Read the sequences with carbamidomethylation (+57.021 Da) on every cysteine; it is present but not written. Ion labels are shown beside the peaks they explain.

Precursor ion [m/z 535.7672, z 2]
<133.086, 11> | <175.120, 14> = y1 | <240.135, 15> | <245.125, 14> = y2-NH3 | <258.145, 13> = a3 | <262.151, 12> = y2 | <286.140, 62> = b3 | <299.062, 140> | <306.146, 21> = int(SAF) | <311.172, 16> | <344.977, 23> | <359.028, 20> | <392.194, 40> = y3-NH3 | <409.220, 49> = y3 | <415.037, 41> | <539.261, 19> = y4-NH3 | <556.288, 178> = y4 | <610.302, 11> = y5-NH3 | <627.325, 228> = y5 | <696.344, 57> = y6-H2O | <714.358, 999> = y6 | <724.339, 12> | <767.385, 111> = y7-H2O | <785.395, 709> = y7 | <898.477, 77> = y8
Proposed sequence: GDLASAFFSR 0.99
Mods: none
Calculated mass: 1069.5193 Da
Error: +0.5 ppm
Cleavages seen: 8 of 9
Source protein: PHD-finger domain-containing protein (BN1205_024690, V4ZPR2)
Residues: 73-82
Organism: Toxoplasma gondii
Neutral mass: 1069.520 Da
Residues whose order the peaks leave open: G1-D2

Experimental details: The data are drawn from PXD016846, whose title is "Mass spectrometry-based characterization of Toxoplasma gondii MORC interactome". The study covers Toxoplasma gondii RH and Toxoplasma gondii PRU. The protease here was trypsin.